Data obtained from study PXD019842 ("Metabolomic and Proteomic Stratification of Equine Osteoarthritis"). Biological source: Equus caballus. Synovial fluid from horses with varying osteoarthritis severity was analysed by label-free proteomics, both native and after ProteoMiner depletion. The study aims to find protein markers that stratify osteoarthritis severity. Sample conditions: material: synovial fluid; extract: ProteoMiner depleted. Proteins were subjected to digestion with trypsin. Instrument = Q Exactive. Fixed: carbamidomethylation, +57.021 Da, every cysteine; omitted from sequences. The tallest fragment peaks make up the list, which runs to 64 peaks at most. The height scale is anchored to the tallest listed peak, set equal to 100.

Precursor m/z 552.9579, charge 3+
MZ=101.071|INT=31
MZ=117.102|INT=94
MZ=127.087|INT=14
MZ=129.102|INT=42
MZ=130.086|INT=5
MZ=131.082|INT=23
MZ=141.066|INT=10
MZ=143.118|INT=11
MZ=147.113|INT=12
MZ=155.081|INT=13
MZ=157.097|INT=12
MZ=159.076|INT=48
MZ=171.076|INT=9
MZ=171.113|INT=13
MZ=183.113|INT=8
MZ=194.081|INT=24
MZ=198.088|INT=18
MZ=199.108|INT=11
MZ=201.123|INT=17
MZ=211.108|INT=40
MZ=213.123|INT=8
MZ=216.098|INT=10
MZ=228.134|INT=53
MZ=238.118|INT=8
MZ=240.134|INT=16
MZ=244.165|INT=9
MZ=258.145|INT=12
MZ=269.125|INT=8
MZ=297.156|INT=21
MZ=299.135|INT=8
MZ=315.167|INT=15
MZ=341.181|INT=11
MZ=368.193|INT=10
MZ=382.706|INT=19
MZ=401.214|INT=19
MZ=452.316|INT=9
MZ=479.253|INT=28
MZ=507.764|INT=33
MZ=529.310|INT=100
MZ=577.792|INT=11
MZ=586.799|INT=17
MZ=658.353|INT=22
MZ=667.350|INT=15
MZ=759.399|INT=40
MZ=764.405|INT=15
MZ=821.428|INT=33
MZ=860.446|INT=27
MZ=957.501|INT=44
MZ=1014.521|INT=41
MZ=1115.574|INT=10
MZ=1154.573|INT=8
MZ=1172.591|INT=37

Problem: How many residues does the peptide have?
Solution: Length: 16 residues.

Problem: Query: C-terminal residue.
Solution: Residue: lysine (K).

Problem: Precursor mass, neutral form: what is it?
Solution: 1655.852 Da, from (m/z − 1.00728) × 3.

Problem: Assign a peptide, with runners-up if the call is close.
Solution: VQSAVGTGPTTEPREK (near certain, 99%)

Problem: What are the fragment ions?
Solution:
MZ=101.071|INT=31 Imm-Q
MZ=117.102|INT=94 unknown
MZ=127.087|INT=14 int(GP-CO)
MZ=129.102|INT=42 y(1)-H2O+
MZ=130.086|INT=5 y(1)-NH3+
MZ=131.082|INT=23 int(SA-CO)
MZ=141.066|INT=10 int(SA-H2O)
MZ=143.118|INT=11 int(AV-CO)
MZ=147.113|INT=12 y(1)+
MZ=155.081|INT=13 int(GP)
MZ=157.097|INT=12 int(VG)
MZ=159.076|INT=48 int(SA)
MZ=171.076|INT=9 unknown
MZ=171.113|INT=13 int(AV)
MZ=183.113|INT=8 unknown
MZ=194.081|INT=24 unknown
MZ=198.088|INT=18 int(QS-H2O)
MZ=199.108|INT=11 int(PT)
MZ=201.123|INT=17 unknown
MZ=211.108|INT=40 b(2)-NH3+
MZ=213.123|INT=8 unknown
MZ=216.098|INT=10 int(QS)
MZ=228.134|INT=53 b(2)+
MZ=238.118|INT=8 unknown
MZ=240.134|INT=16 unknown
MZ=244.165|INT=9 unknown
MZ=258.145|INT=12 y(2)-H2O+
MZ=269.125|INT=8 unknown
MZ=297.156|INT=21 b(3)-H2O+
MZ=299.135|INT=8 unknown
MZ=315.167|INT=15 b(3)+
MZ=341.181|INT=11 unknown
MZ=368.193|INT=10 b(4)-H2O+
MZ=382.706|INT=19 unknown
MZ=401.214|INT=19 unknown
MZ=452.316|INT=9 unknown
MZ=479.253|INT=28 y(8)++
MZ=507.764|INT=33 y(9)++
MZ=529.310|INT=100 y(4)+
MZ=577.792|INT=11 y(11)-H2O++
MZ=586.799|INT=17 y(11)++
MZ=658.353|INT=22 y(5)+
MZ=667.350|INT=15 unknown
MZ=759.399|INT=40 y(6)+
MZ=764.405|INT=15 unknown
MZ=821.428|INT=33 unknown
MZ=860.446|INT=27 y(7)+
MZ=957.501|INT=44 y(8)+
MZ=1014.521|INT=41 y(9)+
MZ=1115.574|INT=10 y(10)+
MZ=1154.573|INT=8 y(11)-H2O+
MZ=1172.591|INT=37 y(11)+